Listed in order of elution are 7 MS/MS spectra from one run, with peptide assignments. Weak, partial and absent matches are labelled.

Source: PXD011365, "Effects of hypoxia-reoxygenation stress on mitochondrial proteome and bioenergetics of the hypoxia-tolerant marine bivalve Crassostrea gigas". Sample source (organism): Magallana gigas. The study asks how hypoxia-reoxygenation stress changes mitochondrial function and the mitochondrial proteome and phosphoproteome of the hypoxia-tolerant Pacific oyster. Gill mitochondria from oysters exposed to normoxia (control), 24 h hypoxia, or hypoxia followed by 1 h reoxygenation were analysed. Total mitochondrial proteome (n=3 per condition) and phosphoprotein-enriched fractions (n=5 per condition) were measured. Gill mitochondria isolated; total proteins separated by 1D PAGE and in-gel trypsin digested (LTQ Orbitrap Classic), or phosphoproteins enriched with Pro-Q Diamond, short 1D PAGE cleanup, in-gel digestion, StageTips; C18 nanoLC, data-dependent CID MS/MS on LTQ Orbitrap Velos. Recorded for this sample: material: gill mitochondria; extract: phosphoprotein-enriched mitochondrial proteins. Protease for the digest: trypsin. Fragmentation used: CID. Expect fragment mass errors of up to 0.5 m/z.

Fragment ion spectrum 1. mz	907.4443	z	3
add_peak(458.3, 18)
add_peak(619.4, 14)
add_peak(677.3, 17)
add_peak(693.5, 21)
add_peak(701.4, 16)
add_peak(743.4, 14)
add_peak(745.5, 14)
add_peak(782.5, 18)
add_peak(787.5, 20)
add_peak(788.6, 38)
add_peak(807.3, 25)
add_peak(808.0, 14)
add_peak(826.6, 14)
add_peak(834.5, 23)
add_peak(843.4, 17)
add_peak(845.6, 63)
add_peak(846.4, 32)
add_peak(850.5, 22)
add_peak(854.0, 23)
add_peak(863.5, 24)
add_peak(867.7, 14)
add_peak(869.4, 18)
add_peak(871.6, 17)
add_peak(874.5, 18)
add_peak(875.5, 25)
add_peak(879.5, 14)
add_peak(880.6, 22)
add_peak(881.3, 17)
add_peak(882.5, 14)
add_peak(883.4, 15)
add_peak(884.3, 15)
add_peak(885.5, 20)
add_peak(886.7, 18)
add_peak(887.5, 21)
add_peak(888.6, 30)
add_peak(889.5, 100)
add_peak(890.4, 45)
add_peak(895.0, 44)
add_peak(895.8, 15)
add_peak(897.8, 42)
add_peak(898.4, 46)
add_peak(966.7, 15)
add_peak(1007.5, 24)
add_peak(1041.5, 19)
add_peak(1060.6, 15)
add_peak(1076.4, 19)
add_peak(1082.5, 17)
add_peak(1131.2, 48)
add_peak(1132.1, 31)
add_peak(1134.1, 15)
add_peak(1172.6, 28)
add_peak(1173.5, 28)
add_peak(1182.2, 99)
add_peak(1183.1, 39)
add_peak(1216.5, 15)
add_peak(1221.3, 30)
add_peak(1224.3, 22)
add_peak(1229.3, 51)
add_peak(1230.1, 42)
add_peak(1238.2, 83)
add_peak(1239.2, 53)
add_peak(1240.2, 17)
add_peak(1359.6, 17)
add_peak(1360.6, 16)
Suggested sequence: ALGNPDHEFTNYGTGNKDTLDTIPK isolated at M+2
Certainty: fairly high, 90%
Other contenders: n/a
Monoisotopic mass: 2717.2933 Da
Residues whose order the peaks leave open: L2-G3, P5-D6, N11-D18, T19-D21, T22-I23, P24-K25
Peak identities:
* 458.3 = y4
* 787.5 = y7
* 826.6 = y22+++
* 834.5 = b8
* 869.4 = y16++
* 883.4 = y24+++
* 885.5 = y8-NH3
* 966.7 = b18++
* 1007.5 = y18++
* 1076.4 = y19++
* 1082.5 = b10
* 1131.2 = b21++
* 1172.6 = b22-H2O++
* 1182.2 = y21++
* 1229.3 = b23-H2O++
* 1238.2 = b23++
* 1359.6 = b12 or y13

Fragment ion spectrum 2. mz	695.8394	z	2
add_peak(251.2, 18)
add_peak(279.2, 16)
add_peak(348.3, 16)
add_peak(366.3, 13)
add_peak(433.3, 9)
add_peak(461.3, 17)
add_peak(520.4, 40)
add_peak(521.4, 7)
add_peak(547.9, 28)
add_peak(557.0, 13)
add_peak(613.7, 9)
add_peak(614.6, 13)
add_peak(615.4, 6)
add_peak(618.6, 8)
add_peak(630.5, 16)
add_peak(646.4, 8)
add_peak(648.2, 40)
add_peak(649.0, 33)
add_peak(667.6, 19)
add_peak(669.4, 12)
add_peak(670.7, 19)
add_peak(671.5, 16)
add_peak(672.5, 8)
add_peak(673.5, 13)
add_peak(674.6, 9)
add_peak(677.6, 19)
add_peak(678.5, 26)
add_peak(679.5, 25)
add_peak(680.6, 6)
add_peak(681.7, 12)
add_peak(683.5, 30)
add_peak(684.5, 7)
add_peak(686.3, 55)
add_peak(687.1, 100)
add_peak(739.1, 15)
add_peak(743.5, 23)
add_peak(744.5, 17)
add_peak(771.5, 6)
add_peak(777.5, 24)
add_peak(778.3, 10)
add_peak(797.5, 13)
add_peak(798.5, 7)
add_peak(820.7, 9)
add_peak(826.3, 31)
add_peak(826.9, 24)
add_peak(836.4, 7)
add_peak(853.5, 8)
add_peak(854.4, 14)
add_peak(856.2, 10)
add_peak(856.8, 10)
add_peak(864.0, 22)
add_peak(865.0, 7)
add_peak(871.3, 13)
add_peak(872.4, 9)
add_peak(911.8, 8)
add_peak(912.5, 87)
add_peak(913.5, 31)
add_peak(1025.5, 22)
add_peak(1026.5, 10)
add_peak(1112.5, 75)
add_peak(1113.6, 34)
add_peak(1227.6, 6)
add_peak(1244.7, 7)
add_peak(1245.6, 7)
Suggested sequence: MFSLN(deam)NYPYIK
Certainty: low, 60%
Other contenders: MFSLNN(deam)YPYIK - low, 40%
The site of the modification is ambiguous.
Peak identities (first sequence):
* 251.2 = a2
* 279.2 = b2
* 348.3 = b3-H2O
* 366.3 = b3
* 461.3 = b4-H2O
* 520.4 = y4
* 521.4 = y4 isotope
* 557.0 = y9++
* 630.5 = y10++
* 683.5 = y5
* 684.5 = y5 isotope
* 687.1 = prec-H2O++
* 797.5 = y6
* 798.5 = y6 isotope
* 853.5 = b7-H2O
* 854.4 = b7-NH3
* 871.3 = b7
* 872.4 = b7 isotope
* 912.5 = y7
* 913.5 = y7 isotope
* 1025.5 = y8
* 1026.5 = y8 isotope
* 1112.5 = y9
* 1113.6 = y9 isotope
* 1227.6 = b10-NH3
* 1244.7 = b10

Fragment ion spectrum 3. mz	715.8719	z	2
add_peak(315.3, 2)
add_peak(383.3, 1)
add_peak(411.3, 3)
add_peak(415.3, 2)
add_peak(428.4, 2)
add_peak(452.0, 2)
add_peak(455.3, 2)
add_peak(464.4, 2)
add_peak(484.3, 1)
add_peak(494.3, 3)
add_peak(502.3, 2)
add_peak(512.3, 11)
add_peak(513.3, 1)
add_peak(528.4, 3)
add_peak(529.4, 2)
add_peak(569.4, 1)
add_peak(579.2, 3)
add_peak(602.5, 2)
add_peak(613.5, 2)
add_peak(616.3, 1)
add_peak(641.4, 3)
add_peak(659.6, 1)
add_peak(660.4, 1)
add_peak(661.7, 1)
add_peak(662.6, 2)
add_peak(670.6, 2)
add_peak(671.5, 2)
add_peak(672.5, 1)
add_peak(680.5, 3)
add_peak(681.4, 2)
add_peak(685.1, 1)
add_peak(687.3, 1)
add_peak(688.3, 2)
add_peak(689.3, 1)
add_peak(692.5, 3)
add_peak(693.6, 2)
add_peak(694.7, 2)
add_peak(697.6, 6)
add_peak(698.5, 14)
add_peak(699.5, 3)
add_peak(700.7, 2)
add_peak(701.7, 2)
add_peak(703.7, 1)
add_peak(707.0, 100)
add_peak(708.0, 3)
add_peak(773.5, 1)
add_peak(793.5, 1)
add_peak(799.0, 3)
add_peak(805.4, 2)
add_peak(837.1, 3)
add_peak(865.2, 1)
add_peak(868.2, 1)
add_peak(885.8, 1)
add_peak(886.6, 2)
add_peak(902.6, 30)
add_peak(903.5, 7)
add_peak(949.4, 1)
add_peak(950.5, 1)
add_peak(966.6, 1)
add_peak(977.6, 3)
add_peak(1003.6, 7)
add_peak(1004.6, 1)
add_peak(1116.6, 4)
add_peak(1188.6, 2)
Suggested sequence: QWLTPLLN(deam)GEMK
Certainty: fairly high, 95%
Other contenders: n/a
Monoisotopic mass: 1429.7275 Da
Residues whose order the peaks leave open: Q1-W2, P5-L6, N8-K12
Peak identities:
* 411.3 = b3-NH3
* 502.3 = y9++
* 512.3 = b4-NH3
* 513.3 = b4-NH3 isotope
* 529.4 = b4
* 579.2 = y5
* 692.5 = y6
* 693.6 = y6 isotope
* 707.0 = prec-H2O++
* 902.6 = y8
* 903.5 = y8 isotope
* 1003.6 = y9
* 1004.6 = y9 isotope
* 1116.6 = y10

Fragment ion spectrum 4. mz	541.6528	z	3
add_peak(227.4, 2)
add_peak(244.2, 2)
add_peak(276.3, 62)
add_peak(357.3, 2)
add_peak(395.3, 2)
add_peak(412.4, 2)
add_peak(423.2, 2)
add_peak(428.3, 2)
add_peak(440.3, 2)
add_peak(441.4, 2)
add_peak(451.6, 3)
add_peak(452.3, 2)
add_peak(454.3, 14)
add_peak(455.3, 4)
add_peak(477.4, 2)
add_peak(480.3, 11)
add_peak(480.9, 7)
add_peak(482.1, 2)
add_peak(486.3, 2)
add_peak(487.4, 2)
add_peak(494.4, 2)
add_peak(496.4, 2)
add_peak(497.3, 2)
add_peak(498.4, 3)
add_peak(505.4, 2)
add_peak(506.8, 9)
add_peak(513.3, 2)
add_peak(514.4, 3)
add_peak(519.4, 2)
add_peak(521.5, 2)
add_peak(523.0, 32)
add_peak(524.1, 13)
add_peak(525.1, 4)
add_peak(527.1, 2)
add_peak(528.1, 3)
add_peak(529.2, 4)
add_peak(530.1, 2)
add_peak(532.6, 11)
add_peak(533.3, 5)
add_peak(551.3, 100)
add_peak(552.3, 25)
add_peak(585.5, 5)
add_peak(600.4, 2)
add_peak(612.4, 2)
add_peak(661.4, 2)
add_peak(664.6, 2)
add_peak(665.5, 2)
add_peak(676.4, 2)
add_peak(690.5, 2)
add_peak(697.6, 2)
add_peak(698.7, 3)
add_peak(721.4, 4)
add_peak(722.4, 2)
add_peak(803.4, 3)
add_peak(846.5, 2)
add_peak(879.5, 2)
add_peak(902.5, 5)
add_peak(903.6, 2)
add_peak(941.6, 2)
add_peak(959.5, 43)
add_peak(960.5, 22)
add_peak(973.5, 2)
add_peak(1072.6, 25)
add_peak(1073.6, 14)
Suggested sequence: LLGQFMLVGIPPAPR(me)
Certainty: medium, 80%
Other contenders: another sequence or form - very low, 20%
Peak identities:
* 276.3 = y5++
* 454.3 = y4
* 455.3 = y4 isotope
* 480.3 = b9++
* 532.6 = y10++
* 551.3 = y5
* 552.3 = y5 isotope
* 585.5 = b11++
* 721.4 = y7
* 722.4 = y7 isotope
* 803.4 = b7
* 902.5 = b8
* 903.6 = b8 isotope
* 959.5 = b9
* 960.5 = b9 isotope
* 1072.6 = b10
* 1073.6 = b10 isotope

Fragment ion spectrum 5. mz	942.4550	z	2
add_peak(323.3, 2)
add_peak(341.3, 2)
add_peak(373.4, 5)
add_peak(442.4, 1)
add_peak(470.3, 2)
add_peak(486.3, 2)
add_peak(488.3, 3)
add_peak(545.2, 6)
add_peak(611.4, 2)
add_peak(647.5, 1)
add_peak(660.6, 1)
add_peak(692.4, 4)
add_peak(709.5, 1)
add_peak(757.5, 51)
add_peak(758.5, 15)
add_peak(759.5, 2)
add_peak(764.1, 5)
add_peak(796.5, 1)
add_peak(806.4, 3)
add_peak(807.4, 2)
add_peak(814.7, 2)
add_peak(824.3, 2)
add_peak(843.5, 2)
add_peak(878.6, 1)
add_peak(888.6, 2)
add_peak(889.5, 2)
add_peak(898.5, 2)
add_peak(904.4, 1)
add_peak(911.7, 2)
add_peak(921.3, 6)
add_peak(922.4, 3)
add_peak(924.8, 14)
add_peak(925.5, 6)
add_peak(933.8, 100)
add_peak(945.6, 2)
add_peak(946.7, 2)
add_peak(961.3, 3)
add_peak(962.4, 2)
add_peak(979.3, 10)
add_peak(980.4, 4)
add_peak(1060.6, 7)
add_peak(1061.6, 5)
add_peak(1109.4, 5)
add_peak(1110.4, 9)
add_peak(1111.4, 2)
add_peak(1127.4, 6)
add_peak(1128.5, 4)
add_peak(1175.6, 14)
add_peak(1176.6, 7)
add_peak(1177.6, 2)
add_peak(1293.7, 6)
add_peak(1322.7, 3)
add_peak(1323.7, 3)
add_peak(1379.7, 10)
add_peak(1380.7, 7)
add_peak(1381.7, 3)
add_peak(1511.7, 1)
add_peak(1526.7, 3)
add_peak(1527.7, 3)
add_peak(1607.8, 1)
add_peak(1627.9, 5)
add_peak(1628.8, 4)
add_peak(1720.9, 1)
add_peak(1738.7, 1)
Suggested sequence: QQTFGFDDGMPC(pam)ILLK
Certainty: fairly high, 90%
Other contenders: n/a
Monoisotopic mass: 1882.8957 Da
Residues whose order the peaks leave open: D8-G9, P11-I13, L14-K16
Peak identities:
* 341.3 = b3-NH3
* 373.4 = y3
* 488.3 = b4-NH3
* 545.2 = b5-NH3
* 692.4 = b6-NH3
* 757.5 = y6
* 758.5 = y6 isotope
* 764.1 = y13++
* 806.4 = b7-H2O
* 888.6 = y7
* 921.3 = b8-H2O
* 933.8 = prec-H2O++
* 979.3 = b9-NH3
* 980.4 = b9-NH3 isotope
* 1060.6 = y9
* 1061.6 = y9 isotope
* 1109.4 = b10-H2O
* 1110.4 = b10-NH3
* 1111.4 = b10-NH3 isotope
* 1127.4 = b10
* 1128.5 = b10 isotope
* 1175.6 = y10
* 1176.6 = y10 isotope
* 1322.7 = y11
* 1323.7 = y11 isotope
* 1379.7 = y12
* 1511.7 = b13
* 1526.7 = y13
* 1607.8 = b14-NH3
* 1627.9 = y14
* 1628.8 = y14 isotope

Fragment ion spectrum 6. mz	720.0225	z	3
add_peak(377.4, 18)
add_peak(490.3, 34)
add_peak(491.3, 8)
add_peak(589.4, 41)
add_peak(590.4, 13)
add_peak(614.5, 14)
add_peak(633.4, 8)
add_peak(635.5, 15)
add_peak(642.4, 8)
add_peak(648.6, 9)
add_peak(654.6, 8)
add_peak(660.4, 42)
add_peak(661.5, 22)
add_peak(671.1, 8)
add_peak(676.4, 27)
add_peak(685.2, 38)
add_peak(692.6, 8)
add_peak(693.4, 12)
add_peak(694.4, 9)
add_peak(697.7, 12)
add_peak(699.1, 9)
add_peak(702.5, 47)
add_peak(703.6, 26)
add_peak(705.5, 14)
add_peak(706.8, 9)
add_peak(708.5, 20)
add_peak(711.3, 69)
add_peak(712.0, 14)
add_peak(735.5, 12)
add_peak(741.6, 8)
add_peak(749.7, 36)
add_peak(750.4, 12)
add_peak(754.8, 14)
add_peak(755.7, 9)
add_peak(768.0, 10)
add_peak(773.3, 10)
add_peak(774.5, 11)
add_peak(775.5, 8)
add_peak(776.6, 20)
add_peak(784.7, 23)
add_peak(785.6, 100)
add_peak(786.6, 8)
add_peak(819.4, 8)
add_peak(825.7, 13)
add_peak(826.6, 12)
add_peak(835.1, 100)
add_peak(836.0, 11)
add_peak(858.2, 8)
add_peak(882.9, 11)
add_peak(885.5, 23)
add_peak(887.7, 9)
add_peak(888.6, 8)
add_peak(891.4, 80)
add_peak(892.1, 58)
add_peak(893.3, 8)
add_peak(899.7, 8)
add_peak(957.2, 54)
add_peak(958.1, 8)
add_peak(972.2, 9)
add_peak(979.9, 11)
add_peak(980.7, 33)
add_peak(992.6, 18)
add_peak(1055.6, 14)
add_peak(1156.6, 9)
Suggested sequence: VVYFTN(deam)SGSEANDLAVLMAR
Certainty: medium, 70%
Other contenders: VVYFTNSGSEAN(deam)DLAVLMAR - very low, 15%; another sequence or form - very low, 15%
The site of the modification is ambiguous.
Peak identities (first sequence):
* 377.4 = y3
* 490.3 = y4
* 589.4 = y5
* 590.4 = y5 isotope
* 642.4 = y6-H2O
* 660.4 = y6
* 661.5 = y6 isotope
* 693.4 = b13++
* 749.7 = b14++
* 776.6 = b15-H2O++
* 785.6 = b15++
* 825.7 = y16++
* 835.1 = b16++
* 891.4 = b17++
* 957.2 = b18++
* 980.7 = y18++
* 992.6 = b19++
* 1156.6 = b11

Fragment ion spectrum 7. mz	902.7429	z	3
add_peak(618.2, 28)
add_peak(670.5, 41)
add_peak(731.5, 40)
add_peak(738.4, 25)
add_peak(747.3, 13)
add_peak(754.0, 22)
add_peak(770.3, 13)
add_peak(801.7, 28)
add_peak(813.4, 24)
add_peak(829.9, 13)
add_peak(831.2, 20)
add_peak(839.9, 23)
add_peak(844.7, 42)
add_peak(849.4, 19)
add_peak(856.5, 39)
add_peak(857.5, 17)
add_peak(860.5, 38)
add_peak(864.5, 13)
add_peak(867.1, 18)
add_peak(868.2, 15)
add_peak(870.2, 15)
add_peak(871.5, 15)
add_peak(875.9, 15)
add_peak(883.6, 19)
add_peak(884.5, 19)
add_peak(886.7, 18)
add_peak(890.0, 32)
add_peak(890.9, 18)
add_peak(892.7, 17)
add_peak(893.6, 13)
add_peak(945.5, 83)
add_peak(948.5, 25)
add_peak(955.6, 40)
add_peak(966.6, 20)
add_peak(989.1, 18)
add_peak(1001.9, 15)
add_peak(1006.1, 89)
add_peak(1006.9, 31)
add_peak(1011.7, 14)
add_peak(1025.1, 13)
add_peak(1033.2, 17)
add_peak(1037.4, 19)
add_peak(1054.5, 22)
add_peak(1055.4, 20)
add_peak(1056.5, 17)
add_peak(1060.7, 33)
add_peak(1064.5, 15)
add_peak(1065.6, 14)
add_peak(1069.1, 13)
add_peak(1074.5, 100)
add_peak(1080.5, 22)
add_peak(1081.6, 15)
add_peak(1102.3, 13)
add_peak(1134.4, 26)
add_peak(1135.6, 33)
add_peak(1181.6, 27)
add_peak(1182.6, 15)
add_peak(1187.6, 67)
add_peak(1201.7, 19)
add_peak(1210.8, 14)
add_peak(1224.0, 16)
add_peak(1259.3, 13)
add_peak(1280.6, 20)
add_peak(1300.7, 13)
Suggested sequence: VADPWGGSYMMESLTNDIYDEALK isolated at M+1
Certainty: fairly high, 90%
Other contenders: n/a
Monoisotopic mass: 2704.2037 Da
Residues whose order the peaks leave open: V1-D3, P4-W5, G6-S8, Y9-M10, M11-L14, D17-I18, Y19-K24
Peak identities:
* 738.4 = y6
* 770.3 = b8
* 813.4 = b15++
* 948.5 = y8-H2O
* 966.6 = y8
* 1064.5 = b10
* 1069.1 = y19++
* 1080.5 = y9
* 1081.6 = y9 isotope
* 1181.6 = y10
* 1182.6 = y10 isotope
* 1210.8 = y21++